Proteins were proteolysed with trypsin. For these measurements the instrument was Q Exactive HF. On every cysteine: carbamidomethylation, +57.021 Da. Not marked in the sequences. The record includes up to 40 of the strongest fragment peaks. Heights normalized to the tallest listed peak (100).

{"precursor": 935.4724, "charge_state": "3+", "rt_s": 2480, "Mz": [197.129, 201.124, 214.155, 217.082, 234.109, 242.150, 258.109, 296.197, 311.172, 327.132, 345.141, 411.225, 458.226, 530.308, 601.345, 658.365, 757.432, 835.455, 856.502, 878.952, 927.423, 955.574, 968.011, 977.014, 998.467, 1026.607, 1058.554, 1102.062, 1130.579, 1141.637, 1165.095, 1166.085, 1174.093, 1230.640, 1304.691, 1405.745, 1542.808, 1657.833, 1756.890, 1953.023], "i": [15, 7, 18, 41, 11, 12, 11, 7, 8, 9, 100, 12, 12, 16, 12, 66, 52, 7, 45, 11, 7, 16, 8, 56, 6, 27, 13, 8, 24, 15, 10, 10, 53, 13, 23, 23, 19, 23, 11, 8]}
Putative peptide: SEQISGSYPVVDHTYDAVVVGAGGAGLR - near certain, 99%
Elemental formula: C122H190N34O42
Calculated monoisotopic mass: 2803.3777 Da
Explained intensity: 94%
Bonds covered: 20 of 27
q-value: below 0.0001
Measured neutral mass: 2803.395 Da
Residues whose order the peaks leave open: S1-E2, P9-V10, G23-R28
What each peak is: int PV 197.13; int IS 201.12; int QI-CO 214.16; b(2) 217.08; int QI 242.15; int EQ 258.11; int PVV 296.20; b(3)-H2O 327.13; b(3) 345.14; int PVVD 411.23; b(4) 458.23; y(6) 530.31; y(7) 601.35; y(8) 658.37; y(9) 757.43; y(10) 856.50; y(18)^2+ 878.95; y(11) 955.57; y(20)-H2O^2+ 968.01; y(20)^2+ 977.01; y(12) 1026.61; y(21)^2+ 1058.55; y(22)^2+ 1102.06; y(23)^2+ 1130.58; y(13) 1141.64; y(24)-H2O^2+ 1165.10; y(24)^2+ 1174.09; y(25)^2+ 1230.64; y(14) 1304.69; y(15) 1405.75; y(16) 1542.81; y(17) 1657.83; y(18) 1756.89; y(20) 1953.02